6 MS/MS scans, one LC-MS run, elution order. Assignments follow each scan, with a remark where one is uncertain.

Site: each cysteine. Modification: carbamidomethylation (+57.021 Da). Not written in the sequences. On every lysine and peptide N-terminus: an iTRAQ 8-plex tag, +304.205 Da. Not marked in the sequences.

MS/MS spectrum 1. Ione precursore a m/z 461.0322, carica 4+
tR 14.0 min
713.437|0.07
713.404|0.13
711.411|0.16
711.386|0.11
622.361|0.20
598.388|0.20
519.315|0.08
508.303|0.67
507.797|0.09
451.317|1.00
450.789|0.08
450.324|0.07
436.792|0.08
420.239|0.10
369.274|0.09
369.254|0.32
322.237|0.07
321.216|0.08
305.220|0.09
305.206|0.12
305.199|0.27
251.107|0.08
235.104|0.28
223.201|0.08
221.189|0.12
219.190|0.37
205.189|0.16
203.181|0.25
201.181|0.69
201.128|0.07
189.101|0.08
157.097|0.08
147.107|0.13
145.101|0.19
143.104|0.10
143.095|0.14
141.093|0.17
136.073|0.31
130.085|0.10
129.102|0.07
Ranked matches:
  KYDLN[+0.9840]FK | favoured, 75%
  KYDLNFK at M+1 | outside chance, 10%
What each peak is for the leading candidate:
713.437|0.07 = ?
713.404|0.13 = y3
711.411|0.16 = ?
711.386|0.11 = ?
622.361|0.20 = b5 2+
598.388|0.20 = y2
519.315|0.08 = ?
508.303|0.67 = b3 2+
507.797|0.09 = ?
451.317|1.00 = y1
450.789|0.08 = b2 2+
450.324|0.07 = ?
436.792|0.08 = ?
420.239|0.10 = ?
369.274|0.09 = ?
369.254|0.32 = b1 2+
322.237|0.07 = ?
321.216|0.08 = ?
305.220|0.09 = ?
305.206|0.12 = ?
305.199|0.27 = ?
251.107|0.08 = ?
235.104|0.28 = ?
223.201|0.08 = ?
221.189|0.12 = ?
219.190|0.37 = ?
205.189|0.16 = ?
203.181|0.25 = ?
201.181|0.69 = ?
201.128|0.07 = ?
189.101|0.08 = ?
157.097|0.08 = ?
147.107|0.13 = ?
145.101|0.19 = ?
143.104|0.10 = ?
143.095|0.14 = ?
141.093|0.17 = ?
136.073|0.31 = immonium Y
130.085|0.10 = ?
129.102|0.07 = ?

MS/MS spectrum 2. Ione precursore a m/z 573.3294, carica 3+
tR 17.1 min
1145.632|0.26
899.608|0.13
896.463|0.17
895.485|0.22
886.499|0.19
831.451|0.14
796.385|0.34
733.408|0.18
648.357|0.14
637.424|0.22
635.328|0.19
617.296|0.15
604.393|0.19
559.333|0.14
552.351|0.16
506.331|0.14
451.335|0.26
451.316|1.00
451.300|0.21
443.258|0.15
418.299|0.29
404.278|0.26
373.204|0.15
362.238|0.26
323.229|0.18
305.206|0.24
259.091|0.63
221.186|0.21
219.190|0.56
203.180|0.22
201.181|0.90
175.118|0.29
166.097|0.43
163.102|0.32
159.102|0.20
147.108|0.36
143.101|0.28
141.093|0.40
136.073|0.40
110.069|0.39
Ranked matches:
  M[+15.9949]GATDVIASVK at M+2 | outside chance, 25%
  something unlisted | favoured, 75%
What each peak is:
1145.632|0.26 = ?
899.608|0.13 = ?
896.463|0.17 = ?
895.485|0.22 = ?
886.499|0.19 = ?
831.451|0.14 = b6-CH4SO
796.385|0.34 = b5
733.408|0.18 = ?
648.357|0.14 = ?
637.424|0.22 = y3
635.328|0.19 = ?
617.296|0.15 = ?
604.393|0.19 = ?
559.333|0.14 = ?
552.351|0.16 = ?
506.331|0.14 = ?
451.335|0.26 = ?
451.316|1.00 = y1
451.300|0.21 = ?
443.258|0.15 = ?
418.299|0.29 = ?
404.278|0.26 = ?
373.204|0.15 = ?
362.238|0.26 = ?
323.229|0.18 = ?
305.206|0.24 = ?
259.091|0.63 = ?
221.186|0.21 = ?
219.190|0.56 = ?
203.180|0.22 = ?
201.181|0.90 = ?
175.118|0.29 = ?
166.097|0.43 = ?
163.102|0.32 = ?
159.102|0.20 = ?
147.108|0.36 = ?
143.101|0.28 = ?
141.093|0.40 = ?
136.073|0.40 = ?
110.069|0.39 = ?

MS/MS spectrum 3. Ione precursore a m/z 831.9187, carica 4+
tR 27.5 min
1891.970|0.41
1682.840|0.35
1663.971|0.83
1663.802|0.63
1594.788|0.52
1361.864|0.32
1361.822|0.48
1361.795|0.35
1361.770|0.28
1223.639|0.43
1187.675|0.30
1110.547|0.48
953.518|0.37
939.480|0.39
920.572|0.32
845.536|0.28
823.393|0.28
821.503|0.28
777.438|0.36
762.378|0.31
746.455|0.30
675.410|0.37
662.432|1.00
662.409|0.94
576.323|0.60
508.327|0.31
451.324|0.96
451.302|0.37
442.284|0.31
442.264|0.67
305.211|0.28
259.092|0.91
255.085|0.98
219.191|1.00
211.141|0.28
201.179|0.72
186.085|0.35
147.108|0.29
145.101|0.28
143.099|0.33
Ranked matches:
  HPIGDN[+0.9840]GNLGQDASPLVMGAGQIDPNK | favoured, 80%
  something unlisted | outside chance, 20%
What each peak is:
1891.970|0.41 = b16
1682.840|0.35 = ?
1663.971|0.83 = ?
1663.802|0.63 = b14-H2O
1594.788|0.52 = b13
1361.864|0.32 = ?
1361.822|0.48 = ?
1361.795|0.35 = ?
1361.770|0.28 = ?
1223.639|0.43 = b9
1187.675|0.30 = ?
1110.547|0.48 = b8
953.518|0.37 = ?
939.480|0.39 = b6
920.572|0.32 = ?
845.536|0.28 = ?
823.393|0.28 = ?
821.503|0.28 = ?
777.438|0.36 = y4
762.378|0.31 = b12 2+
746.455|0.30 = ?
675.410|0.37 = ?
662.432|1.00 = ?
662.409|0.94 = y3
576.323|0.60 = ?
508.327|0.31 = ?
451.324|0.96 = y1
451.302|0.37 = ?
442.284|0.31 = ?
442.264|0.67 = b1
305.211|0.28 = cleaved tag
259.092|0.91 = ?
255.085|0.98 = ?
219.191|1.00 = ?
211.141|0.28 = ?
201.179|0.72 = ?
186.085|0.35 = ?
147.108|0.29 = ?
145.101|0.28 = ?
143.099|0.33 = ?

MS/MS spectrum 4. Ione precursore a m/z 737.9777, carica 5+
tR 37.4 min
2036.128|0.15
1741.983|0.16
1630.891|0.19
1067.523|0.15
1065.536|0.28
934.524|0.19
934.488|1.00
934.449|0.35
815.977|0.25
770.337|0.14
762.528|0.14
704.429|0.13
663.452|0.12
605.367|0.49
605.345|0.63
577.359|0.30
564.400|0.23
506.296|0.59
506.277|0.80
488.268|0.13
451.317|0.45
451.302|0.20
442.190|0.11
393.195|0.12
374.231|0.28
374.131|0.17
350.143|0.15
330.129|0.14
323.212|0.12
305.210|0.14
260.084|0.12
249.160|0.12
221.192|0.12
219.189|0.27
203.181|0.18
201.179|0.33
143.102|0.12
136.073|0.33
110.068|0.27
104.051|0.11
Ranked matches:
  SNVVDDMVNSN[+0.9840]GILYEPGEHPDHVVVIK | uncertain, 60%
  SNVVDDMVNSNGILYEPGEHPDHVVVIK at M+1 | outside chance, 15%
  SNVVDDMVN[+0.9840]SNGILYEPGEHPDHVVVIK | outside chance, 10%
What each peak is for the leading candidate:
2036.128|0.15 = y15
1741.983|0.16 = y13-H2O
1630.891|0.19 = y12
1067.523|0.15 = ?
1065.536|0.28 = b7
934.524|0.19 = ?
934.488|1.00 = b6
934.449|0.35 = ?
815.977|0.25 = y12 2+
770.337|0.14 = ?
762.528|0.14 = y4
704.429|0.13 = b4
663.452|0.12 = ?
605.367|0.49 = b3
605.345|0.63 = ?
577.359|0.30 = a3
564.400|0.23 = y2
506.296|0.59 = b2
506.277|0.80 = ?
488.268|0.13 = b2-H2O
451.317|0.45 = y1
451.302|0.20 = ?
442.190|0.11 = ?
393.195|0.12 = ?
374.231|0.28 = ?
374.131|0.17 = internal NSN[+0.9840]G
350.143|0.15 = ?
330.129|0.14 = internal VDD
323.212|0.12 = ?
305.210|0.14 = ?
260.084|0.12 = ?
249.160|0.12 = ?
221.192|0.12 = ?
219.189|0.27 = ?
203.181|0.18 = ?
201.179|0.33 = ?
143.102|0.12 = ?
136.073|0.33 = immonium Y
110.068|0.27 = immonium H
104.051|0.11 = immonium M

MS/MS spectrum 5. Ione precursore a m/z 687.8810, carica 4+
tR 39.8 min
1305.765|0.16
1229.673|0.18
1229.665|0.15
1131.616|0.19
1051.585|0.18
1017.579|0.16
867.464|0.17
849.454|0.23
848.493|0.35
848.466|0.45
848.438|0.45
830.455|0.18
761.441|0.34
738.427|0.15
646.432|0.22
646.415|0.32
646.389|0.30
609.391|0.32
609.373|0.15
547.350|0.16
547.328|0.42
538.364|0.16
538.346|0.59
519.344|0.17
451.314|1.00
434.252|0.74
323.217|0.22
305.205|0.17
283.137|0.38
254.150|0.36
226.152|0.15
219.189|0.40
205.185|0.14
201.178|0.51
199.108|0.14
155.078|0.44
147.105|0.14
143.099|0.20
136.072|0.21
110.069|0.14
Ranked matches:
  ELVN[+0.9840]SPANVLTPGVLAEEASK at M+1 | probable, 90%
What each peak is:
1305.765|0.16 = ?
1229.673|0.18 = ?
1229.665|0.15 = b9
1131.616|0.19 = ?
1051.585|0.18 = y7
1017.579|0.16 = ?
867.464|0.17 = y5
849.454|0.23 = y5-H2O
848.493|0.35 = ?
848.466|0.45 = b5
848.438|0.45 = ?
830.455|0.18 = b5-H2O
761.441|0.34 = b4
738.427|0.15 = y4
646.432|0.22 = ?
646.415|0.32 = b3
646.389|0.30 = ?
609.391|0.32 = y3
609.373|0.15 = ?
547.350|0.16 = b2
547.328|0.42 = ?
538.364|0.16 = ?
538.346|0.59 = y2
519.344|0.17 = a2
451.314|1.00 = y1
434.252|0.74 = b1
323.217|0.22 = ?
305.205|0.17 = ?
283.137|0.38 = internal PAN
254.150|0.36 = internal PGV
226.152|0.15 = ?
219.189|0.40 = ?
205.185|0.14 = ?
201.178|0.51 = ?
199.108|0.14 = internal TP
155.078|0.44 = ?
147.105|0.14 = ?
143.099|0.20 = ?
136.072|0.21 = ?
110.069|0.14 = ?

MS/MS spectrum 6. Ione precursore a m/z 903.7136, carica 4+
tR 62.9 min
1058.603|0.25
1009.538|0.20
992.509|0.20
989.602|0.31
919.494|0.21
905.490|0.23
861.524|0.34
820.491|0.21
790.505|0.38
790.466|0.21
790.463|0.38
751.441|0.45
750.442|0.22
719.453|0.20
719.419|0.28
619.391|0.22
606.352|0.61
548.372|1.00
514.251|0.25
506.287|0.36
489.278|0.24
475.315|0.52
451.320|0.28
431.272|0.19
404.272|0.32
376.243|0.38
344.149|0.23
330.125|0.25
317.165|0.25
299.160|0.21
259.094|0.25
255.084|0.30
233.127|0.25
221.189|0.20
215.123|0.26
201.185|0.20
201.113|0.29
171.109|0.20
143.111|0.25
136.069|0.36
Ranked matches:
  AVMLAAQSIQLGLN[+0.9840]DVVVAGGMESMSNAPK at M+1 | uncertain, 55%
  AVMLAAQSIQ[+0.9840]LGLN[+0.9840]DVVVAGGMESMSNAPK | outside chance, 15%
  AVMLAAQSIQ[+0.9840]LGLNDVVVAGGMESMSNAPK at M+1 | outside chance, 10%
  something unlisted | outside chance, 20%
What each peak is for the leading candidate:
1058.603|0.25 = b8-H2O
1009.538|0.20 = ?
992.509|0.20 = ?
989.602|0.31 = ?
919.494|0.21 = ?
905.490|0.23 = ?
861.524|0.34 = b6
820.491|0.21 = y5
790.505|0.38 = ?
790.466|0.21 = b5
790.463|0.38 = ?
751.441|0.45 = ?
750.442|0.22 = ?
719.453|0.20 = b4
719.419|0.28 = ?
619.391|0.22 = ?
606.352|0.61 = b3
548.372|1.00 = y2
514.251|0.25 = ?
506.287|0.36 = ?
489.278|0.24 = ?
475.315|0.52 = b2
451.320|0.28 = y1
431.272|0.19 = ?
404.272|0.32 = ?
376.243|0.38 = b1
344.149|0.23 = internal LN[+0.9840]D
330.125|0.25 = ?
317.165|0.25 = ?
299.160|0.21 = ?
259.094|0.25 = ?
255.084|0.30 = ?
233.127|0.25 = ?
221.189|0.20 = ?
215.123|0.26 = ?
201.185|0.20 = ?
201.113|0.29 = ?
171.109|0.20 = ?
143.111|0.25 = ?
136.069|0.36 = ?

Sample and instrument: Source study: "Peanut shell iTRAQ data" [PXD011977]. This one is from Arachis hypogaea. The sample: run type: fraction series; material: shell; extract: high-pH reversed-phase peptide fraction; itraq channels: mixed treatment conditions. Digestion was done with trypsin. Spectra from TripleTOF 5600.